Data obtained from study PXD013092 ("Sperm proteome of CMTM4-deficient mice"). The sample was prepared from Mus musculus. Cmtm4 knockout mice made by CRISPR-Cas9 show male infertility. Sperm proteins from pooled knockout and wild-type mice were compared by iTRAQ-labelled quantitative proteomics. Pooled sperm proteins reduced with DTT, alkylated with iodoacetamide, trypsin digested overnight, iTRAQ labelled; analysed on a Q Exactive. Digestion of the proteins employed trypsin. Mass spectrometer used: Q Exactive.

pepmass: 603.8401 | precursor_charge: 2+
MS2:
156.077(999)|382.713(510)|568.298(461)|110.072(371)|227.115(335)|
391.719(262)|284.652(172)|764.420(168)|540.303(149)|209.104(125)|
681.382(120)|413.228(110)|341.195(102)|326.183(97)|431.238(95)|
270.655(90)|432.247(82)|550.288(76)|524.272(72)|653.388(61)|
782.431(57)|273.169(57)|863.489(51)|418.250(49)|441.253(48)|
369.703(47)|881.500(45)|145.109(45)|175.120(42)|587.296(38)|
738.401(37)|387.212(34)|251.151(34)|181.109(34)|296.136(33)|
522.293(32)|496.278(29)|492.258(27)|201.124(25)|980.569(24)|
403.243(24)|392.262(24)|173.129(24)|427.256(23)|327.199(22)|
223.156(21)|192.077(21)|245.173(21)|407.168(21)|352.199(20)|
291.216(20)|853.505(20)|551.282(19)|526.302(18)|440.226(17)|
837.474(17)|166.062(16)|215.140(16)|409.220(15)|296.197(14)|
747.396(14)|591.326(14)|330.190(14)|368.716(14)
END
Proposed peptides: {"[iTRAQ4plex]-QGTHITVVAH": "99%"}
Elemental formula: C50[13C]3H87N16[15N]O15
Calculated mass: 1205.6639 Da
Cleavages seen: 9 of 9
Species: Mus musculus
Cleavage: one end was not made by the enzyme
Annotated peaks: y1 156.08, y2 227.12, y3 326.18, y5 526.30, b1 273.17, b2 330.19, b3 431.24, b4 568.30, b5 681.38, b5 2+ 341.20, b6 782.43, b6 2+ 391.72, b7 881.50, b7 2+ 441.25, b8 980.57, y2-H2O 209.10, b3-H2O 413.23, b4-H2O 550.29, b6-H2O 764.42, b6-H2O 2+ 382.71, b7-H2O 863.49, b7-H2O 2+ 432.25, a1 245.17, a3 403.24, a4 540.30, a5 653.39, a7 853.51, internal-TV-CO 173.13, internal-TV 201.12, internal-IT 215.14, internal-HI-CO 223.16, internal-HI 251.15, internal-GTH 296.14, internal-THI 352.20, internal-GTHI 409.22, imm H 110.07, cleaved tag 145.11